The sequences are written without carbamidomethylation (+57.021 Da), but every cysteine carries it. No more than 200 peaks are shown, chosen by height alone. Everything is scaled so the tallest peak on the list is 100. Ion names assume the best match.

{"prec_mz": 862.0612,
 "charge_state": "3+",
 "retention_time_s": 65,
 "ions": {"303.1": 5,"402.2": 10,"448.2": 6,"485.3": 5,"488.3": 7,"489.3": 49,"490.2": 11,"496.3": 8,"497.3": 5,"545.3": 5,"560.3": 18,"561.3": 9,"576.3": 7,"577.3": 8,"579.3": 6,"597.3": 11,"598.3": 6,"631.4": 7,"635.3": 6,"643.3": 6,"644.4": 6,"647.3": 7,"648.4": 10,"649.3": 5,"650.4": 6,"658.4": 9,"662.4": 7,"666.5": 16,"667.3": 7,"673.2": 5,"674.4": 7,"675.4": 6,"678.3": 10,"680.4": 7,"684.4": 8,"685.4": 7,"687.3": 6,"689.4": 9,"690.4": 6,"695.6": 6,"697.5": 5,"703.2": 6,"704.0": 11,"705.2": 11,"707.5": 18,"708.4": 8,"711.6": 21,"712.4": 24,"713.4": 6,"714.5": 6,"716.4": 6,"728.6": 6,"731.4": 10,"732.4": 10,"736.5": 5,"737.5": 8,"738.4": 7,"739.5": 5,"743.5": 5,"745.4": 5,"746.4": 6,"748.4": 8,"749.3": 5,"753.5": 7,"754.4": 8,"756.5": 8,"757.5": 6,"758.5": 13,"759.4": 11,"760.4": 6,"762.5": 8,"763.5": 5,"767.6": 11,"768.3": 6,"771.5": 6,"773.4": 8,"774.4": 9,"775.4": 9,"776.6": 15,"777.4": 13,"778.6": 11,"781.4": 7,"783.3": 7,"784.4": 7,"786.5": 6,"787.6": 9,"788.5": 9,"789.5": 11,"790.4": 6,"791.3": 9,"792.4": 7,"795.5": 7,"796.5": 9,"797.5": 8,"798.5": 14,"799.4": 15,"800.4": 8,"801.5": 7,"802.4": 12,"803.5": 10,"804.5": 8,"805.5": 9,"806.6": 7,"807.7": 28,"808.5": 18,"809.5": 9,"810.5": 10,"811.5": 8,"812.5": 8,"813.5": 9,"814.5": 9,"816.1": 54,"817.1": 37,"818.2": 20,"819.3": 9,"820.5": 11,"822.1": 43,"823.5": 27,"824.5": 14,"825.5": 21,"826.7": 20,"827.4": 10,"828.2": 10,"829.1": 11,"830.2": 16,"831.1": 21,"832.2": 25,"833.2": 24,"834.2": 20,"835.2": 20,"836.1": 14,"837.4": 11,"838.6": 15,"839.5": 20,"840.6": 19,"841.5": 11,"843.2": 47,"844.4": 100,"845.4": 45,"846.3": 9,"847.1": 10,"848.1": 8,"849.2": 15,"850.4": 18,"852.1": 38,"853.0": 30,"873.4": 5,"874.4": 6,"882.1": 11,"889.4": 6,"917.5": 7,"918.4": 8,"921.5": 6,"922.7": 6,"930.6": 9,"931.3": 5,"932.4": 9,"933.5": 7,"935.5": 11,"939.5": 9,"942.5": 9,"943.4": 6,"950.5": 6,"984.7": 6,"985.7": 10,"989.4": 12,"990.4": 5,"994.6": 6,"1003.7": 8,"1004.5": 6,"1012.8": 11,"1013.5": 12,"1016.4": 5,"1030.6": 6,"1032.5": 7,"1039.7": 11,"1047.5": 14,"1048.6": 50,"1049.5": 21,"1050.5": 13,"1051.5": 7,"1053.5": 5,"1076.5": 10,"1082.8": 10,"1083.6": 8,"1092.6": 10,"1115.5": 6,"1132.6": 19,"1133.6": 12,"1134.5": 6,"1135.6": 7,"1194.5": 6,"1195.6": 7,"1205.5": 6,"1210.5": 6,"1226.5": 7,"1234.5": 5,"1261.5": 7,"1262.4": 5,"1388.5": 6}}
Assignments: y3+ 402.2, y4+ 489.3, y5+ 560.3, y6+ 707.5, y7+ 822.1, y8+ 935.5, y15++ 798.5, b8+ 597.3, b9+ 684.4, b10+ 771.5, b12+ 989.4, b13+ 1076.5, b17++ 732.4, b20++ 882.1, b21++ 939.5, b23++ 1048.6, y6-H2O+ 689.4, y4+ 13C 490.2, b8+ 13C 598.3, y6+ 13C 708.4, b12+ 13C 990.4
Rank 1: IGLGGGAASSM[+15.9949]ASGQSDADLDFASVQR
How sure: 0.99
Modifications: oxidation on M11
Formula: C105H170N32O42S
Measured neutral mass: 2583.162 Da

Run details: The peptides result from digestion with trypsin. Data were collected on LTQ Orbitrap Velos. Fragment m/z values are accurate only to about 0.5.